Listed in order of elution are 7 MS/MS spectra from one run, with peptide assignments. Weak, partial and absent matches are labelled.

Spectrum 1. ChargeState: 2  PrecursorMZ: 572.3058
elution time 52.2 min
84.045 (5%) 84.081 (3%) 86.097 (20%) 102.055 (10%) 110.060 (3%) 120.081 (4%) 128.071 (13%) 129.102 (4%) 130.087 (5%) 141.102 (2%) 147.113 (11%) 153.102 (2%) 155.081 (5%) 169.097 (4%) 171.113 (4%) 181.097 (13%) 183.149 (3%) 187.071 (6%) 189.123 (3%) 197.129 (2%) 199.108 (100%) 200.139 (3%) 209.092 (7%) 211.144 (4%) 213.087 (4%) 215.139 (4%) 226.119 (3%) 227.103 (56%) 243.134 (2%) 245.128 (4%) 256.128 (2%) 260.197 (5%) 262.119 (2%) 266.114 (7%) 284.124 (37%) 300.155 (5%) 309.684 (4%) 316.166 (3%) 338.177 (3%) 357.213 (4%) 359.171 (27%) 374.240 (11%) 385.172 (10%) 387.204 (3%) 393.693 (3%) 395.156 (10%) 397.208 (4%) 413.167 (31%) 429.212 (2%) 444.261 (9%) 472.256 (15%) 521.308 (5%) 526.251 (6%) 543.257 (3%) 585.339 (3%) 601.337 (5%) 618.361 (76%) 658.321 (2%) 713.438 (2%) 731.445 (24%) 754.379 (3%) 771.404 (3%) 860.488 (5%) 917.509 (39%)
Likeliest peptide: (+26)-EAGELPFNIK
Certainty: 85%
Could also be: nothing close
Protein match: Phycobilisome rod-core linker polypeptide CpcG (cpcG, P73093); Residues: 168-177; Organism: Synechocystis sp.; Neutral mass: 1142.597 Da
Labelled peaks:
84.045 (5%)[Imm-E-H2O] 84.081 (3%)[Imm-K-NH3] 86.097 (20%)[Imm-L/I] 102.055 (10%)[Imm-E] 110.060 (3%)[?] 120.081 (4%)[Imm-F] 128.071 (13%)[a1] 129.102 (4%)[y1-H2O] 130.087 (5%)[y1-NH3] 141.102 (2%)[?] 147.113 (11%)[y1] 153.102 (2%)[?] 155.081 (5%)[?] 169.097 (4%)[?] 171.113 (4%)[?] 181.097 (13%)[?] 183.149 (3%)[int(LP-CO)] 187.071 (6%)[int(GE)] 189.123 (3%)[?] 197.129 (2%)[?] 199.108 (100%)[a2] 200.139 (3%)[?] 209.092 (7%)[b2-H2O] 211.144 (4%)[int(LP)] 213.087 (4%)[?] 215.139 (4%)[int(EL-CO)] 226.119 (3%)[?] 227.103 (56%)[b2] 243.134 (2%)[int(EL)] 245.128 (4%)[int(PF)] 256.128 (2%)[a3] 260.197 (5%)[y2] 262.119 (2%)[int(FN)] 266.114 (7%)[b3-H2O] 284.124 (37%)[b3] 300.155 (5%)[int(GEL)] 309.684 (4%)[y5^2] 316.166 (3%)[?] 338.177 (3%)[?] 357.213 (4%)[y3-NH3] 359.171 (27%)[int(PFN)] 374.240 (11%)[y3] 385.172 (10%)[a4] 387.204 (3%)[?] 393.693 (3%)[?] 395.156 (10%)[b4-H2O] 397.208 (4%)[int(GELP)] 413.167 (31%)[b4] 429.212 (2%)[?] 444.261 (9%)[?] 472.256 (15%)[int(LPFN)] 521.308 (5%)[y4] 526.251 (6%)[b5] 543.257 (3%)[?] 585.339 (3%)[?] 601.337 (5%)[y5-NH3] 618.361 (76%)[y5] 658.321 (2%)[?] 713.438 (2%)[?] 731.445 (24%)[y6] 754.379 (3%)[?] 771.404 (3%)[?] 860.488 (5%)[y7] 917.509 (39%)[y8]

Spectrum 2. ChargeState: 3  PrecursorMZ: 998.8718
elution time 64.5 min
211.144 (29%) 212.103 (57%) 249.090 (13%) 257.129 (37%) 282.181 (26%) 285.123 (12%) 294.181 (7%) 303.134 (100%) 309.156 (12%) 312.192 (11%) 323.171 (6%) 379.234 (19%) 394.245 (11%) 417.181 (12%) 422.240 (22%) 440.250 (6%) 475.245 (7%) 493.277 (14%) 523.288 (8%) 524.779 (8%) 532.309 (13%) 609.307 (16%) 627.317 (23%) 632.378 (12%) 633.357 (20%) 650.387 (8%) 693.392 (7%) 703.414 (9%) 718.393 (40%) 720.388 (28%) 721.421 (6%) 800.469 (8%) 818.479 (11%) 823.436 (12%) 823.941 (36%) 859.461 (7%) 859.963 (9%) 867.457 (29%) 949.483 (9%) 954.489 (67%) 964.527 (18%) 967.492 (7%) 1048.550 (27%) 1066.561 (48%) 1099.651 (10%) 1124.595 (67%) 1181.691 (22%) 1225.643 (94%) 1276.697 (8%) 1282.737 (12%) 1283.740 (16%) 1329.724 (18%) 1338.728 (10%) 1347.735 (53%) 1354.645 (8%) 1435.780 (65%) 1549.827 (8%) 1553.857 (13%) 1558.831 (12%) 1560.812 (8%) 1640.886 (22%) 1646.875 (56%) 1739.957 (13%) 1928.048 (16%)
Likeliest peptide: M(ox)TPAPLPVGSVPLAPNPITGLSFSTGGSAIK isolated at M+1
Certainty: 99%
Could also be: nothing close
Protein match: Slr1406 protein (slr1406, P73592); Residues: 114-144; Organism: Synechocystis sp.; Neutral mass: 2993.594 Da (M+1 peak)
Labelled peaks:
211.144 (29%)[int(PL)] 212.103 (57%)[int(PN)] 249.090 (13%)[b2] 257.129 (37%)[?] 282.181 (26%)[int(APL)] 285.123 (12%)[?] 294.181 (7%)[int(PIT-H2O)] 303.134 (100%)[?] 309.156 (12%)[int(PNP)] 312.192 (11%)[int(PIT)] 323.171 (6%)[?] 379.234 (19%)[int(PAPL)] 394.245 (11%)[?] 417.181 (12%)[b4] 422.240 (22%)[int(PNPI)] 440.250 (6%)[int(PVGSV)] 475.245 (7%)[?] 493.277 (14%)[int(PLAPN)] 523.288 (8%)[int(PNPIT)] 524.779 (8%)[?] 532.309 (13%)[y6] 609.307 (16%)[b6-H2O] 627.317 (23%)[b6] 632.378 (12%)[?] 633.357 (20%)[y7] 650.387 (8%)[?] 693.392 (7%)[?] 703.414 (9%)[?] 718.393 (40%)[y15^2] 720.388 (28%)[y8] 721.421 (6%)[?] 800.469 (8%)[?] 818.479 (11%)[?] 823.436 (12%)[b8] 823.941 (36%)[y17^2] 859.461 (7%)[y18^2] 859.963 (9%)[y18^2 13C] 867.457 (29%)[y9] 949.483 (9%)[b10-H2O] 954.489 (67%)[y10] 964.527 (18%)[y20^2] 967.492 (7%)[b10] 1048.550 (27%)[b11-H2O] 1066.561 (48%)[b11] 1099.651 (10%)[?] 1124.595 (67%)[y12] 1181.691 (22%)[?] 1225.643 (94%)[y13] 1276.697 (8%)[b13] 1282.737 (12%)[?] 1283.740 (16%)[b14-CH4SO] 1329.724 (18%)[b14-H2O] 1338.728 (10%)[y14] 1347.735 (53%)[b14] 1354.645 (8%)[?] 1435.780 (65%)[y15] 1549.827 (8%)[y16] 1553.857 (13%)[?] 1558.831 (12%)[b16] 1560.812 (8%)[?] 1640.886 (22%)[?] 1646.875 (56%)[y17] 1739.957 (13%)[?] 1928.048 (16%)[y20]

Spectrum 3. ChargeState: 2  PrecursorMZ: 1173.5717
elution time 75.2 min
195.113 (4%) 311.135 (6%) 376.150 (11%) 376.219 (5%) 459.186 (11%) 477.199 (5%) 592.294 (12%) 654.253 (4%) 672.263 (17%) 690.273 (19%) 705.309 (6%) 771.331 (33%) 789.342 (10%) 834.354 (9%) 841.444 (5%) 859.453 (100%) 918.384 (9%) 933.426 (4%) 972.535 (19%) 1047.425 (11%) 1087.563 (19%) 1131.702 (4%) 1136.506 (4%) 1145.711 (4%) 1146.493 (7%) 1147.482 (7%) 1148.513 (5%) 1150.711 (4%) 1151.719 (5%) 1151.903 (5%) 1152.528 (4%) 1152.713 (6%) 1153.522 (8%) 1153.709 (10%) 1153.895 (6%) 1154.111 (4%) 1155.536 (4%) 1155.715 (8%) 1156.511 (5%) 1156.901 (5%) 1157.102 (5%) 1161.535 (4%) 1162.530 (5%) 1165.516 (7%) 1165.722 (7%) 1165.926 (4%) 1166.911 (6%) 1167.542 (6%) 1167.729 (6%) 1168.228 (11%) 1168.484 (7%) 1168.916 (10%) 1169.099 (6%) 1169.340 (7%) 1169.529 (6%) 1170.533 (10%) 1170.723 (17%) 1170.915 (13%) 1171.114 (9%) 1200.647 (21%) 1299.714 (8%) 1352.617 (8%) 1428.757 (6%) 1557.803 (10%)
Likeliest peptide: (fo)-NAPYDTVEEVLDIPGLSETQK
Certainty: 90%
Could also be: nothing close
Protein match: Photosystem II extrinsic protein U (psbU, Q55332); Residues: 80-100; Organism: Synechocystis sp.; Neutral mass: 2345.129 Da
Labelled peaks:
195.113 (4%)[?] 311.135 (6%)[b3] 376.150 (11%)[int(PYD)] 376.219 (5%)[y3] 459.186 (11%)[?] 477.199 (5%)[int(PYDT)] 592.294 (12%)[y5] 654.253 (4%)[?] 672.263 (17%)[b6-H2O] 690.273 (19%)[b6] 705.309 (6%)[int(PYDTVE)] 771.331 (33%)[b7-H2O] 789.342 (10%)[b7] 834.354 (9%)[?] 841.444 (5%)[y8-H2O] 859.453 (100%)[y8] 918.384 (9%)[b8] 933.426 (4%)[?] 972.535 (19%)[y9] 1047.425 (11%)[b9] 1087.563 (19%)[y10] 1131.702 (4%)[?] 1136.506 (4%)[?] 1145.711 (4%)[?] 1146.493 (7%)[b10] 1147.482 (7%)[?] 1148.513 (5%)[?] 1150.711 (4%)[?] 1151.719 (5%)[?] 1151.903 (5%)[?] 1152.528 (4%)[?] 1152.713 (6%)[?] 1153.522 (8%)[?] 1153.709 (10%)[?] 1153.895 (6%)[?] 1154.111 (4%)[?] 1155.536 (4%)[?] 1155.715 (8%)[?] 1156.511 (5%)[?] 1156.901 (5%)[?] 1157.102 (5%)[?] 1161.535 (4%)[?] 1162.530 (5%)[?] 1165.516 (7%)[?] 1165.722 (7%)[?] 1165.926 (4%)[?] 1166.911 (6%)[?] 1167.542 (6%)[?] 1167.729 (6%)[?] 1168.228 (11%)[?] 1168.484 (7%)[?] 1168.916 (10%)[?] 1169.099 (6%)[?] 1169.340 (7%)[?] 1169.529 (6%)[?] 1170.533 (10%)[?] 1170.723 (17%)[?] 1170.915 (13%)[?] 1171.114 (9%)[?] 1200.647 (21%)[y11] 1299.714 (8%)[y12] 1352.617 (8%)[?] 1428.757 (6%)[y13] 1557.803 (10%)[y14]

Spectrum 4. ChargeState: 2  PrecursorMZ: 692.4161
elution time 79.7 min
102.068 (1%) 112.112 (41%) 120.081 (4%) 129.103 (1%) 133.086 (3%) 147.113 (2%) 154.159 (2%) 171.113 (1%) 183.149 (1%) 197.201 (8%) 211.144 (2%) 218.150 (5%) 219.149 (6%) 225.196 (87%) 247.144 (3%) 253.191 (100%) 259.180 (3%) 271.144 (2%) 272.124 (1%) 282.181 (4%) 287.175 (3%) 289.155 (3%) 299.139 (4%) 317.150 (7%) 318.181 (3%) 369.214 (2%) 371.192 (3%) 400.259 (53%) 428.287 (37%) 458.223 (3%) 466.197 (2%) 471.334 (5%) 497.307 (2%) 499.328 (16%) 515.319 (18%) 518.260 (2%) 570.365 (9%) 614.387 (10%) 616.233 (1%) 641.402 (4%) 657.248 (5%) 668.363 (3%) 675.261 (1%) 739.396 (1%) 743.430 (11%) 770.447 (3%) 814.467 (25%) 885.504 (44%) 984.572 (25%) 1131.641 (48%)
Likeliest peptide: (+26)-ILFVAAEVSPLAK
Certainty: 85%
Could also be: nothing close
Protein match: Glycogen synthase 1 (glgA1, P74521); Residues: 3-15; Organism: Synechocystis sp.; Neutral mass: 1382.818 Da
Labelled peaks:
102.068 (1%)[?] 112.112 (41%)[a1] 120.081 (4%)[Imm-F] 129.103 (1%)[y1-H2O] 133.086 (3%)[?] 147.113 (2%)[y1] 154.159 (2%)[?] 171.113 (1%)[int(VA)] 183.149 (1%)[int(PL-CO)] 197.201 (8%)[?] 211.144 (2%)[int(PL)] 218.150 (5%)[y2] 219.149 (6%)[int(FV-CO)] 225.196 (87%)[a2] 247.144 (3%)[int(FV)] 253.191 (100%)[b2] 259.180 (3%)[?] 271.144 (2%)[?] 272.124 (1%)[int(AAE)] 282.181 (4%)[int(PLA)] 287.175 (3%)[?] 289.155 (3%)[?] 299.139 (4%)[?] 317.150 (7%)[?] 318.181 (3%)[int(FVA)] 369.214 (2%)[int(SPLA)] 371.192 (3%)[int(VAAE)] 400.259 (53%)[b3] 428.287 (37%)[y4] 458.223 (3%)[?] 466.197 (2%)[?] 471.334 (5%)[a4] 497.307 (2%)[y5-H2O] 499.328 (16%)[b4] 515.319 (18%)[y5] 518.260 (2%)[?] 570.365 (9%)[b5] 614.387 (10%)[y6] 616.233 (1%)[?] 641.402 (4%)[b6] 657.248 (5%)[?] 668.363 (3%)[?] 675.261 (1%)[?] 739.396 (1%)[?] 743.430 (11%)[y7] 770.447 (3%)[b7] 814.467 (25%)[y8] 885.504 (44%)[y9] 984.572 (25%)[y10] 1131.641 (48%)[y11]

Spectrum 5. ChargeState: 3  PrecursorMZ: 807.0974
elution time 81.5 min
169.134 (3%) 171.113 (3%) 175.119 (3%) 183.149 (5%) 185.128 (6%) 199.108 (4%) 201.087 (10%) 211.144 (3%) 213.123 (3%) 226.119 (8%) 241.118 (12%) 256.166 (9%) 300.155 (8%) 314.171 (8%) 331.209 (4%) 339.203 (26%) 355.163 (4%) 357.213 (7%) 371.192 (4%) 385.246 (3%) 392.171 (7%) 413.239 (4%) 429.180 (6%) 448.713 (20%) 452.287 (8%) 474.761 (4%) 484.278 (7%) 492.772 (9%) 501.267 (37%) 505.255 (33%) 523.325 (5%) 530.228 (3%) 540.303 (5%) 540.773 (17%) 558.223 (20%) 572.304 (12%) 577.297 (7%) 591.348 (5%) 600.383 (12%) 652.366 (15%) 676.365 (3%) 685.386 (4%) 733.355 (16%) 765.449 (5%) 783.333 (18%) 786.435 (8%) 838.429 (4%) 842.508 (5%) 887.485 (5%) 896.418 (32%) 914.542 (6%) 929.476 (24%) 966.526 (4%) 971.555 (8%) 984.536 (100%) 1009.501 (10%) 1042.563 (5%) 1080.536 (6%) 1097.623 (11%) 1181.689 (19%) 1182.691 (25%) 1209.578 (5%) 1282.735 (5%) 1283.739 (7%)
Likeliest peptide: (+26)-VDMGEPQLLAELIPTTLAPAGEK
Certainty: 85%
Could also be: nothing close
Protein match: Diaminopimelate epimerase (dapF, P74667); Residues: 118-140; Organism: Synechocystis sp.; Neutral mass: 2418.270 Da
Labelled peaks:
169.134 (3%)[?] 171.113 (3%)[int(PT-CO)] 175.119 (3%)[?] 183.149 (5%)[int(IP-CO)] 185.128 (6%)[int(LA)] 199.108 (4%)[int(PT)] 201.087 (10%)[int(AE)] 211.144 (3%)[int(IP)] 213.123 (3%)[a2] 226.119 (8%)[int(PQ)] 241.118 (12%)[b2] 256.166 (9%)[?] 300.155 (8%)[int(PTT)] 314.171 (8%)[int(LAE)] 331.209 (4%)[?] 339.203 (26%)[int(PQL)] 355.163 (4%)[int(EPQ)] 357.213 (7%)[?] 371.192 (4%)[?] 385.246 (3%)[?] 392.171 (7%)[?] 413.239 (4%)[int(IPTT)] 429.180 (6%)[b4] 448.713 (20%)[?] 452.287 (8%)[int(PQLL)] 474.761 (4%)[?] 484.278 (7%)[int(PTTLA)] 492.772 (9%)[y10^2] 501.267 (37%)[y5] 505.255 (33%)[?] 523.325 (5%)[int(PQLLA)] 530.228 (3%)[a5] 540.303 (5%)[y11-H2O^2] 540.773 (17%)[?] 558.223 (20%)[b5] 572.304 (12%)[y6] 577.297 (7%)[?] 591.348 (5%)[?] 600.383 (12%)[?] 652.366 (15%)[int(PQLLAE)] 676.365 (3%)[?] 685.386 (4%)[y7] 733.355 (16%)[?] 765.449 (5%)[?] 783.333 (18%)[b7] 786.435 (8%)[y8] 838.429 (4%)[?] 842.508 (5%)[?] 887.485 (5%)[y9] 896.418 (32%)[b8] 914.542 (6%)[?] 929.476 (24%)[?] 966.526 (4%)[y10-H2O] 971.555 (8%)[?] 984.536 (100%)[y10] 1009.501 (10%)[b9] 1042.563 (5%)[?] 1080.536 (6%)[b10] 1097.623 (11%)[y11] 1181.689 (19%)[?] 1182.691 (25%)[?] 1209.578 (5%)[b11] 1282.735 (5%)[?] 1283.739 (7%)[?]

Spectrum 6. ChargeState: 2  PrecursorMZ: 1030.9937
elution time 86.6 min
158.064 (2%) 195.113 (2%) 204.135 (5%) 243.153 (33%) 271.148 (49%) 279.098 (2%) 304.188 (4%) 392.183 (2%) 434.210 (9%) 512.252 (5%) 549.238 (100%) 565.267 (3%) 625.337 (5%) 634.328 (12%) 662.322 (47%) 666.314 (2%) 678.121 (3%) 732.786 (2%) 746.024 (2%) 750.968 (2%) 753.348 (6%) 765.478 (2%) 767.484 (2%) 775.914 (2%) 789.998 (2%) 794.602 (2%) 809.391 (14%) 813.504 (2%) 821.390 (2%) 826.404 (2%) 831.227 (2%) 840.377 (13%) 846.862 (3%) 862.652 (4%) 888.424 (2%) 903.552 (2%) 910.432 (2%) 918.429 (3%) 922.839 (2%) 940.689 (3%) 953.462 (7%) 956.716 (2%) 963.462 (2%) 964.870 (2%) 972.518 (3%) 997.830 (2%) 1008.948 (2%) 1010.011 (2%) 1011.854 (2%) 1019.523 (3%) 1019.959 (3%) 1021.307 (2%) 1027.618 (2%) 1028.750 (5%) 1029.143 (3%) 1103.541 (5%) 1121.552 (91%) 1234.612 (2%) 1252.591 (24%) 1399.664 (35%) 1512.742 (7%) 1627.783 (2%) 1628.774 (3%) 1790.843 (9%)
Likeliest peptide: (+26)-MIYDIFMPALSSTMTEGK
Certainty: 90%
Could also be: nothing close
Protein match: Dihydrolipoamide acetyltransferase component of pyruvate dehydrogenase complex (odhB, P74510); Residues: 1-18; Organism: Synechocystis sp.; Neutral mass: 2059.973 Da
Labelled peaks:
158.064 (2%)[b1] 195.113 (2%)[?] 204.135 (5%)[y2] 243.153 (33%)[a2] 271.148 (49%)[b2] 279.098 (2%)[int(YD)] 304.188 (4%)[?] 392.183 (2%)[int(IYD)] 434.210 (9%)[b3] 512.252 (5%)[?] 549.238 (100%)[b4] 565.267 (3%)[y5] 625.337 (5%)[?] 634.328 (12%)[a5] 662.322 (47%)[b5] 666.314 (2%)[y6] 678.121 (3%)[?] 732.786 (2%)[?] 746.024 (2%)[?] 750.968 (2%)[?] 753.348 (6%)[y7] 765.478 (2%)[?] 767.484 (2%)[?] 775.914 (2%)[?] 789.998 (2%)[?] 794.602 (2%)[?] 809.391 (14%)[b6] 813.504 (2%)[?] 821.390 (2%)[?] 826.404 (2%)[?] 831.227 (2%)[?] 840.377 (13%)[y8] 846.862 (3%)[?] 862.652 (4%)[?] 888.424 (2%)[?] 903.552 (2%)[?] 910.432 (2%)[?] 918.429 (3%)[?] 922.839 (2%)[?] 940.689 (3%)[?] 953.462 (7%)[y9] 956.716 (2%)[?] 963.462 (2%)[?] 964.870 (2%)[?] 972.518 (3%)[?] 997.830 (2%)[?] 1008.948 (2%)[?] 1010.011 (2%)[?] 1011.854 (2%)[?] 1019.523 (3%)[?] 1019.959 (3%)[?] 1021.307 (2%)[?] 1027.618 (2%)[?] 1028.750 (5%)[?] 1029.143 (3%)[?] 1103.541 (5%)[y11-H2O] 1121.552 (91%)[y11] 1234.612 (2%)[?] 1252.591 (24%)[y12] 1399.664 (35%)[y13] 1512.742 (7%)[y14] 1627.783 (2%)[?] 1628.774 (3%)[?] 1790.843 (9%)[y16]

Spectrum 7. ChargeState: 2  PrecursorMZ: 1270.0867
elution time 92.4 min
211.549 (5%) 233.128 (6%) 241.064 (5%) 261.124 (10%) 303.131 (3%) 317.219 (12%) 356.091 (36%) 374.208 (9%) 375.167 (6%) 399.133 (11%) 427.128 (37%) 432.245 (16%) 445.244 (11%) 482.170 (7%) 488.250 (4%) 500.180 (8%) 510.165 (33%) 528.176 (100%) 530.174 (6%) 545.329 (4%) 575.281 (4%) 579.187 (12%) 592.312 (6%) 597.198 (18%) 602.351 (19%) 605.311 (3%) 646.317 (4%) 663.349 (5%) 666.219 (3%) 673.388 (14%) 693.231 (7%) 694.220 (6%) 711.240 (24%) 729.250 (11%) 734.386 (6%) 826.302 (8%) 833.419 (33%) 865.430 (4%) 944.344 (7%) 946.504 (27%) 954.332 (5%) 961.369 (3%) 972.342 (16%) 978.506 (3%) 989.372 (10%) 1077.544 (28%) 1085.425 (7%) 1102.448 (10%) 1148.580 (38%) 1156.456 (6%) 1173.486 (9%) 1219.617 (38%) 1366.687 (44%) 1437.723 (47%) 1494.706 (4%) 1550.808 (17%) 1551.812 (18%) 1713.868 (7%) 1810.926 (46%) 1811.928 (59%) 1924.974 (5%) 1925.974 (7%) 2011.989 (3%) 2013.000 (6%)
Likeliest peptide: C(pyrocam)PDATSNPYLAFAAMLC(cam)AGIDGIK
Certainty: 75%
Could also be: nothing close
Neutral mass: 2538.159 Da
Labelled peaks:
211.549 (5%)[?] 233.128 (6%)[int(PY-CO)] 241.064 (5%)[b2] 261.124 (10%)[int(PY)] 303.131 (3%)[int(TSN)] 317.219 (12%)[y3] 356.091 (36%)[b3] 374.208 (9%)[int(PYL)] 375.167 (6%)[int(NPY)] 399.133 (11%)[a4] 427.128 (37%)[b4] 432.245 (16%)[y4] 445.244 (11%)[int(PYLA)] 482.170 (7%)[?] 488.250 (4%)[int(NPYL)] 500.180 (8%)[a5] 510.165 (33%)[b5-H2O] 528.176 (100%)[b5] 530.174 (6%)[?] 545.329 (4%)[y5] 575.281 (4%)[?] 579.187 (12%)[?] 592.312 (6%)[int(PYLAF)] 597.198 (18%)[b6-H2O] 602.351 (19%)[y6] 605.311 (3%)[?] 646.317 (4%)[?] 663.349 (5%)[int(PYLAFA)] 666.219 (3%)[?] 673.388 (14%)[y7] 693.231 (7%)[?] 694.220 (6%)[?] 711.240 (24%)[b7-H2O] 729.250 (11%)[b7] 734.386 (6%)[?] 826.302 (8%)[b8] 833.419 (33%)[y8] 865.430 (4%)[?] 944.344 (7%)[?] 946.504 (27%)[y9] 954.332 (5%)[?] 961.369 (3%)[a9] 972.342 (16%)[b9-NH3] 978.506 (3%)[?] 989.372 (10%)[b9] 1077.544 (28%)[y10] 1085.425 (7%)[b10-NH3] 1102.448 (10%)[b10] 1148.580 (38%)[y11] 1156.456 (6%)[b11-NH3] 1173.486 (9%)[b11] 1219.617 (38%)[y12] 1366.687 (44%)[y13] 1437.723 (47%)[y14] 1494.706 (4%)[?] 1550.808 (17%)[y15] 1551.812 (18%)[y15 13C] 1713.868 (7%)[y16] 1810.926 (46%)[y17] 1811.928 (59%)[y17 13C] 1924.974 (5%)[y18] 1925.974 (7%)[y18 13C] 2011.989 (3%)[y19] 2013.000 (6%)[y19 13C]

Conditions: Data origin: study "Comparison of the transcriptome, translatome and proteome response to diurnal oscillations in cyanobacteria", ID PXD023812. Sampled organism(s): Synechocystis sp. PCC 6803 substr. GT-I. Sample details: strain: PCC 6803 substrain GT-I; material: cells; medium: BG-11; setting: turbidostat photobioreactor, artificial day-night light regime, 7% CO2. The digesting enzyme was trypsin. The measurements used Q Exactive HF as the mass spectrometer and HCD for fragmentation.